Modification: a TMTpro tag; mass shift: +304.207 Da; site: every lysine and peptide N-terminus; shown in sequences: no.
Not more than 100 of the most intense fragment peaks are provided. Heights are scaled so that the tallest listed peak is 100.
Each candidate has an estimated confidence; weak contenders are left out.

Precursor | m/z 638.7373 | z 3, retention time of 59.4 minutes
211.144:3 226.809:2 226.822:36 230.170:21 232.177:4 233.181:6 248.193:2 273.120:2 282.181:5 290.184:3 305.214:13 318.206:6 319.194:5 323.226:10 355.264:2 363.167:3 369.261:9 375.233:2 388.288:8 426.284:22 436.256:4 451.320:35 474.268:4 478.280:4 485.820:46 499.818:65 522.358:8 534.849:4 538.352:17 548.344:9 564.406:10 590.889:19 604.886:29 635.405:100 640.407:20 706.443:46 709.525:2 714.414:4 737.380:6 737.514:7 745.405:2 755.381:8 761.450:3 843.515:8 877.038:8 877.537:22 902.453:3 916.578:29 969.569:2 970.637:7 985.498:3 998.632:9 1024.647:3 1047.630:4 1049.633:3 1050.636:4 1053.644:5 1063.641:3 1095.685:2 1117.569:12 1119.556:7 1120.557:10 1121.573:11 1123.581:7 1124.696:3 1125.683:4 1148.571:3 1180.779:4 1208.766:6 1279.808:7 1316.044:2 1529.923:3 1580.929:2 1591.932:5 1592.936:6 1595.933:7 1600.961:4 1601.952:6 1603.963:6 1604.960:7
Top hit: KNFPIAPSK (near certain)
Modifications: only the fixed ones
Chemical formula: C71[13C]21H151N15[15N]6O21
Explained intensity: 53%
Cleavages seen: 8 of 8
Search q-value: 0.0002
Source protein: Putative glycosyltransferase (Bd1868, Q6MLY5)
Observed mass: 1913.190 Da
Residues whose order the peaks leave open: none
Annotated peaks: 635.405 is y3; 499.818 is b3^2; 706.443 is y4; 451.320 is y1; 604.886 is b5^2; 916.578 is y6; 426.284 is b2^2; 640.407 is b6^2; 538.352 is y2; 305.214 is whole tag; 998.632 is b3; 369.261 is b1^2; 548.344 is b4^2; 737.514 is b1; 1279.808 is b6; 970.637 is a3; 1208.766 is b5; 318.206 is y3^2; 282.181 is internal PIA; 1063.641 is y7; 211.144 is internal PI; 709.525 is a1; 1095.685 is b4

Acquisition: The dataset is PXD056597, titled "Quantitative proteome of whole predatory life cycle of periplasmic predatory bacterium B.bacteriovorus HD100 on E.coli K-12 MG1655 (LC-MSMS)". Organism(s): Bdellovibrio bacteriovorus HD100. Cell pellets boiled in SDS/DTT, SP3 cleanup, trypsin digestion, TMTpro 18-plex labelling with pooled reference, high-pH reversed-phase prefractionation into 9 pools, nano-LC C18 DDA on Orbitrap with HCD. Experimental condition: strain: HD100 and K-12 MG1655; material: cell pellet; genotype: wild type; medium: Ca/HEPES buffer. The digesting enzyme was trypsin. The spectra were recorded on Orbitrap Fusion Lumos.